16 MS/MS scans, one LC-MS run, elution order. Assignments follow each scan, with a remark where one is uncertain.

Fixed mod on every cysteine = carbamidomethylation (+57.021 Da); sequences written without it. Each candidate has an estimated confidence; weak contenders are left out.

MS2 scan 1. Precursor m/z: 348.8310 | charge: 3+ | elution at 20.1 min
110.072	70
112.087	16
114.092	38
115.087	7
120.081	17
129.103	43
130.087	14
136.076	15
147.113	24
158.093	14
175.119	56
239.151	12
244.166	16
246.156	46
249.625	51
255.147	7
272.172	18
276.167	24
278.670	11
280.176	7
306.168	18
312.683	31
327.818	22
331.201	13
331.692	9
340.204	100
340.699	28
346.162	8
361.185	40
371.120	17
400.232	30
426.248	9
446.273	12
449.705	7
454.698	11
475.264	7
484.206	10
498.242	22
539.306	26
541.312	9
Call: M(+15.99)NDHSISPK
Probability correct: 0.90
Error: +0.6 ppm; Cleavages seen: 3 of 8
Matched peaks: [(147.113, "y_1"), (244.166, "y_2"), (331.201, "y_3"), (129.103, "y_1-H2O"), (130.087, "y_1-NH3"), (110.072, "imm. H")]

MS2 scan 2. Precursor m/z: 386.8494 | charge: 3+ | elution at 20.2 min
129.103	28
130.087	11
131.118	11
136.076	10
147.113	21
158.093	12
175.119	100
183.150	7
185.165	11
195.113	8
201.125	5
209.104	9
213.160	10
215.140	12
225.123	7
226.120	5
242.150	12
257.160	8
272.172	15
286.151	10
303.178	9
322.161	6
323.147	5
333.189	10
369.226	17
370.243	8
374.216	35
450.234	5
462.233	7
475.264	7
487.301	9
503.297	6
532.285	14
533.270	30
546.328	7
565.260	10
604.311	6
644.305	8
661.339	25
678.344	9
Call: AHNM(+15.99)DSLAQR
Probability correct: 0.99
Error: +1.4 ppm; Cleavages seen: 6 of 9
Matched peaks: [(175.119, "y_1"), (303.178, "y_2"), (374.216, "y_3"), (487.301, "y_4"), (209.104, "b_2"), (323.147, "b_3"), (158.093, "y_1-NH3"), (286.151, "y_2-NH3")]

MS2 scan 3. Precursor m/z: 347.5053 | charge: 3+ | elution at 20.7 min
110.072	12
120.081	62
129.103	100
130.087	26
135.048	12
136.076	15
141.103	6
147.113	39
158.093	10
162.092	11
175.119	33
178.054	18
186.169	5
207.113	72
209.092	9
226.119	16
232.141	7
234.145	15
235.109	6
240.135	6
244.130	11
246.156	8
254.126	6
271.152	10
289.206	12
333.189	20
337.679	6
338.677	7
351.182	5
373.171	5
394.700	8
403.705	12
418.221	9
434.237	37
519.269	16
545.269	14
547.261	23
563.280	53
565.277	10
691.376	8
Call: SFDKETSAR
Probability correct: 0.99
Error: +0.6 ppm; Cleavages seen: 7 of 8
Matched peaks: [(175.119, "y_1"), (246.156, "y_2"), (333.189, "y_3"), (434.237, "y_4"), (563.280, "y_5"), (691.376, "y_6"), (403.705, "y_7^2"), (235.109, "b_2"), (158.093, "y_1-NH3"), (545.269, "y_5-H2O"), (337.679, "y_6-NH3^2"), (394.700, "y_7-H2O^2"), (207.113, "a_2"), (244.130, "internal DK"), (373.171, "internal DKE"), (120.081, "imm. F")]

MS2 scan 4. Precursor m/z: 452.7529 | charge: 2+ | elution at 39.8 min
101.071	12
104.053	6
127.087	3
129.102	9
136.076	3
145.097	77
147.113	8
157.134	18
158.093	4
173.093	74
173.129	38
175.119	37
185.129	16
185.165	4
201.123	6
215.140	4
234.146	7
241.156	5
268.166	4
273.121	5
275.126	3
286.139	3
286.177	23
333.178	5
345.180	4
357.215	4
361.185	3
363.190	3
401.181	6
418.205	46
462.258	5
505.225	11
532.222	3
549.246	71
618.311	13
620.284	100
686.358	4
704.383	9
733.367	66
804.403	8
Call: TVEIVESK
Probability correct: 0.90
Error: -0.1 ppm; Cleavages seen: 5 of 7
Matched peaks: [(147.113, "y_1"), (234.146, "y_2"), (363.190, "y_3"), (462.258, "y_4"), (704.383, "y_6"), (201.123, "b_2"), (129.102, "y_1-H2O"), (345.180, "y_3-H2O"), (173.129, "a_2")]
Probably mixed in: TALAMGADR, 2+, precursor 453.23. Ions: b_2 173.093, y_1 175.119, b_3 286.177, b_4 357.215, y_3 361.185, y_4 418.205, y_5 549.246, y_6 620.284, y_7 733.367, y_8 804.403

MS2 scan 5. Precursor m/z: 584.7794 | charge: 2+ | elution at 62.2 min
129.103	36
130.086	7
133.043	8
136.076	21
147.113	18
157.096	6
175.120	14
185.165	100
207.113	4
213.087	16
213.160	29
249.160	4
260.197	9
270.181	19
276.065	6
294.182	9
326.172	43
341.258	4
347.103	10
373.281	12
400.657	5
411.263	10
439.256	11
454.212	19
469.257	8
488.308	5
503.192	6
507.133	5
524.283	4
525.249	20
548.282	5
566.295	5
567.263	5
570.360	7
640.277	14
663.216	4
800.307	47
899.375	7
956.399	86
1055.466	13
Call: IVGVCDACFK
Probability correct: 0.99
Error: +2.2 ppm; Cleavages seen: 9 of 9
Matched peaks: [(147.113, "y_1"), (294.182, "y_2"), (454.212, "y_3"), (525.249, "y_4"), (640.277, "y_5"), (800.307, "y_6"), (400.657, "y_6^2"), (899.375, "y_7"), (956.399, "y_8"), (1055.466, "y_9"), (213.160, "b_2"), (270.181, "b_3"), (129.103, "y_1-H2O"), (130.086, "y_1-NH3"), (185.165, "a_2"), (157.096, "internal VG"), (276.065, "internal CD"), (347.103, "internal CDA"), (507.133, "internal CDAC"), (133.043, "imm. C(cam)")]

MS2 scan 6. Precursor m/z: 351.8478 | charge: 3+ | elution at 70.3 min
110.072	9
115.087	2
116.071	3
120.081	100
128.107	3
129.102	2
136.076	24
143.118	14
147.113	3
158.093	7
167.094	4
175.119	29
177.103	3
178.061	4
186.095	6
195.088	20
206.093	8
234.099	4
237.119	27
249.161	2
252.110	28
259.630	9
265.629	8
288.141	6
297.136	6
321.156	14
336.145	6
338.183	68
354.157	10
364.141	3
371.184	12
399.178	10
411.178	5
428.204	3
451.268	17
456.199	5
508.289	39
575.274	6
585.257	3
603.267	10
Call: GHGFFGLYR
Probability correct: 0.99
Error: +2.2 ppm; Cleavages seen: 7 of 8
Matched peaks: [(175.119, "y_1"), (338.183, "y_2"), (451.268, "y_3"), (508.289, "y_4"), (195.088, "b_2"), (252.110, "b_3"), (399.178, "b_4"), (603.267, "b_6"), (158.093, "y_1-NH3"), (321.156, "y_2-NH3"), (234.099, "b_3-H2O"), (585.257, "b_6-H2O"), (167.094, "a_2"), (371.184, "a_4"), (575.274, "a_6"), (110.072, "imm. H"), (120.081, "imm. F"), (136.076, "imm. Y")]

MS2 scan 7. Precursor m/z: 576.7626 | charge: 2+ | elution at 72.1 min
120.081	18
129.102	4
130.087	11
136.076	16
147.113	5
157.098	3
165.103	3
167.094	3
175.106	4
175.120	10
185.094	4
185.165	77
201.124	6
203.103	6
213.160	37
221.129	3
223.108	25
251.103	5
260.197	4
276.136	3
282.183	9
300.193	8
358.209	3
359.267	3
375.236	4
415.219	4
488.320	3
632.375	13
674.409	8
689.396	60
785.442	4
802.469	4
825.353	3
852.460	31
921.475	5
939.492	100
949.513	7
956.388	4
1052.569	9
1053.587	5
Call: VPMDYDWAR
Probability correct: 0.90
Error: +3.2 ppm; Cleavages seen: 3 of 8
Matched peaks: [(175.120, "y_1"), (825.353, "y_6"), (956.388, "y_7"), (136.076, "imm. Y")]

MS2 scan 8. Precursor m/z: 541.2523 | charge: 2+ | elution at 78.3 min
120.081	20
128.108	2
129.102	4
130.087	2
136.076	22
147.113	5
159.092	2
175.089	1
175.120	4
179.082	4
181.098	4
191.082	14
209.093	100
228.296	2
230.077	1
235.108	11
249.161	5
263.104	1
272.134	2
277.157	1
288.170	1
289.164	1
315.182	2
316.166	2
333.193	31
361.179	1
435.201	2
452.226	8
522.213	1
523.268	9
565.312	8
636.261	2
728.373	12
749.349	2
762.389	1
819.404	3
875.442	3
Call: DFGSWDNLK
Probability correct: 0.45
Alternative assignments: DFGSWDNIK, 0.45
Matched peaks, assuming the first: [(147.113, "y_1"), (762.389, "y_6"), (819.404, "y_7"), (263.104, "b_2"), (129.102, "y_1-H2O"), (130.087, "y_1-NH3"), (235.108, "a_2"), (120.081, "imm. F"), (159.092, "imm. W")]
Probably mixed in: YDKDNLFYIYNR, 3+, precursor 541.93. Ions: y_1 175.120, y_2 289.164, y_3 452.226, y_4 565.312, b_5 636.261, y_5 728.373, b_6 749.349, y_6 875.442

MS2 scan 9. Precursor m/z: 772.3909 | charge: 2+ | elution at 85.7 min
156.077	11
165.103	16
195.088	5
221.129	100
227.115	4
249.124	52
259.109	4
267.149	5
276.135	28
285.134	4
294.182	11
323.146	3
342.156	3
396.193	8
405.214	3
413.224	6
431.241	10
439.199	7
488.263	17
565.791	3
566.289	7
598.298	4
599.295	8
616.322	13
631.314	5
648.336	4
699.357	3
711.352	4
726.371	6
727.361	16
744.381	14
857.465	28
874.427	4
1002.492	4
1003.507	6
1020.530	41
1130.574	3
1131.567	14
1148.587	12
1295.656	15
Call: TFFQYLQQGHFK
Probability correct: 0.99
Error: +3.4 ppm; Cleavages seen: 9 of 11
Matched peaks: [(294.182, "y_2"), (431.241, "y_3"), (488.263, "y_4"), (616.322, "y_5"), (744.381, "y_6"), (857.465, "y_7"), (1020.530, "y_8"), (1148.587, "y_9"), (1295.656, "y_10"), (648.336, "y_10^2"), (249.124, "b_2"), (396.193, "b_3"), (599.295, "y_5-NH3"), (727.361, "y_6-NH3"), (1003.507, "y_8-NH3"), (1131.567, "y_9-NH3"), (566.289, "y_9-NH3^2"), (221.129, "a_2"), (195.088, "internal GH"), (276.135, "internal FQ"), (285.134, "internal HF"), (323.146, "internal QGH"), (342.156, "internal GHF"), (405.214, "internal QYL"), (439.199, "internal FQY")]

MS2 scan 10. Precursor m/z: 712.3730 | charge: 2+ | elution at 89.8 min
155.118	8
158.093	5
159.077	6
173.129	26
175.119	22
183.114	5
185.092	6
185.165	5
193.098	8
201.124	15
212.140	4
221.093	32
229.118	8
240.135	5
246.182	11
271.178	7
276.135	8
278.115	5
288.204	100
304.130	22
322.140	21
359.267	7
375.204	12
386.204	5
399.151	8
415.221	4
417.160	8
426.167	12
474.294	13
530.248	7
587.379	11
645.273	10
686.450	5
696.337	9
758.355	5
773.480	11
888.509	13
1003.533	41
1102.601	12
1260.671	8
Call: YGTVDDSVIDIVK
Probability correct: 0.99
Error: +5.1 ppm; Cleavages seen: 11 of 12
Matched peaks: [(246.182, "y_2"), (359.267, "y_3"), (474.294, "y_4"), (587.379, "y_5"), (686.450, "y_6"), (773.480, "y_7"), (888.509, "y_8"), (1003.533, "y_9"), (1102.601, "y_10"), (1260.671, "y_12"), (221.093, "b_2"), (322.140, "b_3"), (304.130, "b_3-H2O"), (193.098, "a_2"), (159.077, "internal GT"), (173.129, "internal TV-CO"), (183.114, "internal TV-H2O"), (201.124, "internal TV"), (229.118, "internal ID"), (415.221, "internal DSVI"), (417.160, "internal VDDS")]

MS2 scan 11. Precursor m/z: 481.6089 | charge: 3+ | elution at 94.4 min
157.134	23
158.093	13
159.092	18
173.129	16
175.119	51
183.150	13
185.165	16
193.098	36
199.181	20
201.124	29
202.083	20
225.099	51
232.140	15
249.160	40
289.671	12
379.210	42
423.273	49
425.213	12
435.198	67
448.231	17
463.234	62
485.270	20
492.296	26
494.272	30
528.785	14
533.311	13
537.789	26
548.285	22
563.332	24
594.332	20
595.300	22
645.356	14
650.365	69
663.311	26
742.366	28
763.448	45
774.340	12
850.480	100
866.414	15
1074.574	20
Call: AAILSHSISALFGR
Probability correct: 0.99
Error: +0.5 ppm; Cleavages seen: 11 of 13
Matched peaks: [(175.119, "y_1"), (232.140, "y_2"), (379.210, "y_3"), (492.296, "y_4"), (563.332, "y_5"), (650.365, "y_6"), (763.448, "y_7"), (850.480, "y_8"), (494.272, "y_9^2"), (1074.574, "y_10"), (537.789, "y_10^2"), (594.332, "y_11^2"), (158.093, "y_1-NH3"), (485.270, "y_9-H2O^2"), (528.785, "y_10-H2O^2"), (173.129, "internal LS-CO"), (201.124, "internal LS"), (225.099, "internal SH"), (425.213, "internal LSHS")]

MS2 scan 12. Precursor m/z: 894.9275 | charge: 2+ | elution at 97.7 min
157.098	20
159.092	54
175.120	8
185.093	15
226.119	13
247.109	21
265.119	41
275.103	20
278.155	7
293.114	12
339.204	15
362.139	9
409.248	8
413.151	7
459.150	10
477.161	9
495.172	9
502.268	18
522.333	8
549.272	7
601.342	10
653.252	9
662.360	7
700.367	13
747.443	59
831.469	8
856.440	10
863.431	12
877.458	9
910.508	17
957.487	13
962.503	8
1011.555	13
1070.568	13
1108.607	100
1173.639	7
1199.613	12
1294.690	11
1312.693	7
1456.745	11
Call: EYSDWPTYPQLYVK
Probability correct: 0.99
Error: -0.1 ppm; Cleavages seen: 8 of 13
Matched peaks: [(409.248, "y_3"), (522.333, "y_4"), (747.443, "y_6"), (910.508, "y_7"), (1011.555, "y_8"), (1108.607, "y_9"), (1294.690, "y_10"), (293.114, "b_2"), (495.172, "b_4"), (275.103, "b_2-H2O"), (362.139, "b_3-H2O"), (477.161, "b_4-H2O"), (265.119, "a_2"), (226.119, "internal PQ"), (339.204, "internal PQL"), (502.268, "internal YPQL"), (700.367, "internal PTYPQL"), (159.092, "imm. W")]
Probably mixed in: SPFGSLELTGHLGDVMK, 2+, precursor 894.45. Ions: b_2 185.093, y_2 278.155, y_5 549.272, y_6 662.360, y_8 856.440, y_9 957.487, y_10 1070.568, y_11 1199.613, y_12 1312.693, y_14 1456.745

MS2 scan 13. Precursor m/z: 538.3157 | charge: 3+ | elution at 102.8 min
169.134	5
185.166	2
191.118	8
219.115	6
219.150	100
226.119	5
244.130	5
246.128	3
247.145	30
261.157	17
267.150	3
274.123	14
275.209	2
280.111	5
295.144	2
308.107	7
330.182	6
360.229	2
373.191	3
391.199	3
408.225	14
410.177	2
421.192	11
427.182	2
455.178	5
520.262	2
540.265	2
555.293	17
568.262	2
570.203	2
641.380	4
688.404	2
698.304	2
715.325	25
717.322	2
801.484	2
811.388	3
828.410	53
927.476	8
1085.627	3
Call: AFLPVGNIIQAVDKK
Probability correct: 0.90
Error: -5.9 ppm; Cleavages seen: 6 of 14
Matched peaks: [(275.209, "y_2"), (688.404, "y_6"), (801.484, "y_7"), (1085.627, "y_10"), (641.380, "y_12^2"), (219.115, "b_2"), (191.118, "a_2")]
Probably mixed in: FVLCFFNK, 2+, precursor 537.78. Ions: b_2 247.145, y_2 261.157, b_3 360.229, y_3 408.225, b_4 520.262, y_4 555.293, y_5 715.325, y_6 828.410, y_7 927.476

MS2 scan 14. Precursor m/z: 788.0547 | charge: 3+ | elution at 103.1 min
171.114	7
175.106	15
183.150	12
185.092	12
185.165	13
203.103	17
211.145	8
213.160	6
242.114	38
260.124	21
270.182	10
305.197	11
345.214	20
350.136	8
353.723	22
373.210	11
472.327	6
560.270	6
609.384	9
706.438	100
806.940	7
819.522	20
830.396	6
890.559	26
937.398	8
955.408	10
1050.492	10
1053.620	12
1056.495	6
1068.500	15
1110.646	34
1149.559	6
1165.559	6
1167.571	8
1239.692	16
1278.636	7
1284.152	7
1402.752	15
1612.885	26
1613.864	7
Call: GRFEPTQVFPFPEPLSDDQR
Probability correct: 0.60
Matched peaks: [(830.396, "y_7"), (1056.495, "y_9")]
Probably mixed in: TTGIVLDSGDGVSHTVPIYEGYALPHAILR, 4+, precursor 788.67. Ions: b_2 203.103, b_3 260.124, b_4 373.210, y_4 472.327, y_5 609.384, y_6 706.438, y_7 819.522, y_8 890.559, y_9 1053.620, y_10 1110.646, y_11 1239.692, y_12 1402.752, y_14 1612.885

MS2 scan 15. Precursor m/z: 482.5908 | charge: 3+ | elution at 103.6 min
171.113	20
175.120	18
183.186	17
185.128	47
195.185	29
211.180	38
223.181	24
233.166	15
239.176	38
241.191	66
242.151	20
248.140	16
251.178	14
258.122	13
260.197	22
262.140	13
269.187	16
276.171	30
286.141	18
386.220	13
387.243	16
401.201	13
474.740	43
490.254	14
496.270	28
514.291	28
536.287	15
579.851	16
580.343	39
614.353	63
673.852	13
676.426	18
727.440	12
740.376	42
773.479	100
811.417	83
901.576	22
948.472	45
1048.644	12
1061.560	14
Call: VADVLHALMSAYR
Probability correct: 0.99
Error: +0.6 ppm; Cleavages seen: 8 of 12
Matched peaks: [(175.120, "y_1"), (740.376, "y_6"), (811.417, "y_7"), (948.472, "y_8"), (474.740, "y_8^2"), (1061.560, "y_9"), (673.852, "y_12^2"), (171.113, "b_2"), (286.141, "b_3")]

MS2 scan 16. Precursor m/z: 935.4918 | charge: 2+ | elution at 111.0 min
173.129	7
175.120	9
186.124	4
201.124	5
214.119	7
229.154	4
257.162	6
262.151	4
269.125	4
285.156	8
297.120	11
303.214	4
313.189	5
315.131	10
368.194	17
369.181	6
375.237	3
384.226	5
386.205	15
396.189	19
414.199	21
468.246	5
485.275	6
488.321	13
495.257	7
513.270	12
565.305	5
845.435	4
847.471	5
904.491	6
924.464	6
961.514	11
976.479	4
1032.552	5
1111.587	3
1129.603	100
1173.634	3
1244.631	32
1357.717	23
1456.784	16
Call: EAGGVVIDPAGGPFDILSR
Probability correct: 0.99
Error: +3.1 ppm; Cleavages seen: 13 of 18
Matched peaks: [(175.120, "y_1"), (262.151, "y_2"), (375.237, "y_3"), (488.321, "y_4"), (847.471, "y_7"), (904.491, "y_8"), (961.514, "y_9"), (1032.552, "y_10"), (1129.603, "y_11"), (565.305, "y_11^2"), (1244.631, "y_12"), (1357.717, "y_13"), (1456.784, "y_14"), (315.131, "b_4"), (414.199, "b_5"), (513.270, "b_6"), (1111.587, "y_11-H2O"), (297.120, "b_4-H2O"), (396.189, "b_5-H2O"), (495.257, "b_6-H2O"), (386.205, "a_5"), (485.275, "a_6"), (173.129, "internal LS-CO"), (201.124, "internal LS"), (214.119, "internal GGV"), (285.156, "internal AGGV"), (313.189, "internal GGVV")]

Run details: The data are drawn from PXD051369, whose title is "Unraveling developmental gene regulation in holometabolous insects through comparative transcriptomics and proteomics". Species of origin: Bombyx mori. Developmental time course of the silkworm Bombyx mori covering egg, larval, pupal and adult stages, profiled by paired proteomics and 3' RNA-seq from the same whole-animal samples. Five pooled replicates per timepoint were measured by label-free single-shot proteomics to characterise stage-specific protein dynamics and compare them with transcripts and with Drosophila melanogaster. Sample conditions: material: whole animal; time: pupa, day 3 post-pupation; stage: pupa. Proteolytic enzyme: trypsin. Peptides were fragmented with HCD and the spectra were recorded on Orbitrap Exploris 480.